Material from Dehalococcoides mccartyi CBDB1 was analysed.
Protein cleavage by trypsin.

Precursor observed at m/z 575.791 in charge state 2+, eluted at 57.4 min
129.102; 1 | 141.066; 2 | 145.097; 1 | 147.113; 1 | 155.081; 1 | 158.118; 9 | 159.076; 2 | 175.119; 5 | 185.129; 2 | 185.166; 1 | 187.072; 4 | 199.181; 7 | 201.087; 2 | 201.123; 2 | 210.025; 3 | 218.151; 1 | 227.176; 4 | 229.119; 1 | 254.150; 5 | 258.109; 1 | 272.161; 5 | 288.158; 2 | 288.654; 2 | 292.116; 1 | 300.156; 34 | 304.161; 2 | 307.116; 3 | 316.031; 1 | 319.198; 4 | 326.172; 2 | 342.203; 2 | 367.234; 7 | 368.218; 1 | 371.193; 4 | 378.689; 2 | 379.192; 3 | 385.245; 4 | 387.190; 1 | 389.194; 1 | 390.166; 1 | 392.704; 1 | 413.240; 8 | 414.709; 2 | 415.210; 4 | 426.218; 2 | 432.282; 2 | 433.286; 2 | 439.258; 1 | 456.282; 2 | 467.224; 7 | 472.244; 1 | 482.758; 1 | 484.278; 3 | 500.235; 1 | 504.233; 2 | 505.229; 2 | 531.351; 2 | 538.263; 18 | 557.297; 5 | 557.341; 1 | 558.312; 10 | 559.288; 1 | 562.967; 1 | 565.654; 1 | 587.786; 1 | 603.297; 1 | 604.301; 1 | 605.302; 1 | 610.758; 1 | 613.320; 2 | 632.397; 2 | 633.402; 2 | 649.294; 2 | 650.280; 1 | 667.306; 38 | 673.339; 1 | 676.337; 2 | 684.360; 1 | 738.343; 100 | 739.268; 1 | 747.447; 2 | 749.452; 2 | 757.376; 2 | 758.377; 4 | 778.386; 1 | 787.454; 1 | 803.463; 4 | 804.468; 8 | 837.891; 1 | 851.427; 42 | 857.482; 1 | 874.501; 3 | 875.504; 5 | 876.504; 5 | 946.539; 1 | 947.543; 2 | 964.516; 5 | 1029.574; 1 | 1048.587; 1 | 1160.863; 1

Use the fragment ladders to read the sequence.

The neutral mass of the precursor (m/z 575.791, 2+) is 1149.567 Da.

The y ladder begins at 19.018 (water plus a proton) and is read from the C-terminus:
y1 175.119: +156.101 = R
y2 304.161: +129.042 = E
y3 467.224: +163.063 = Y
y4 538.263: +71.039 = A
y5 667.306: +129.043 = E
y6 738.343: +71.037 = A
y7 851.427: +113.084 = L/I
y8 964.516: +113.089 = L/I
MH+ - last y ion: 186.06 = a mass that would fit A + D, or E + G

Beginning at a proton (1.007), read the b ions from the N-terminus:
b? 187.072: +186.065 = a mass that would fit W, or A + D, or E + G
b? 300.156: +113.084 = L/I
b? 413.240: +113.084 = L/I
b? 484.278: +71.038 = A
b? 613.320: +129.042 = E
b? 684.360: +71.040 = A
From the final b ion to the full peptide (MH+, water subtracted): 448.20 = a stretch of undetermined residues

So far the sequence reads [gap 186.065]LLAEAYER, with masses in place of the unread parts. Read L as L or I.

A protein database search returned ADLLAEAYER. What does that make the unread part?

Gap 186.065 -> AD (186.064)
Calculated mass 1149.567 Da; observed 1149.567 Da.

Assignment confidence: secure
Identified fragments:
159.076  a2
175.119  y1
185.129  int. LA
187.072  b2
199.181  int. LL-CO
201.087  int. AE
201.123  int. DL-CO
227.176  int. LL
229.119  int. DL
272.161  a3
300.156  b3
304.161  y2
342.203  int. DLL
385.245  a4
413.240  b4
426.218  y7^2
456.282  a5
467.224  y3
482.758  y8^2
484.278  b5
538.263  y4
613.320  b6
649.294  y5-H2O
650.280  y5-NH3
667.306  y5
684.360  b7
738.343  y6
851.427  y7
964.516  y8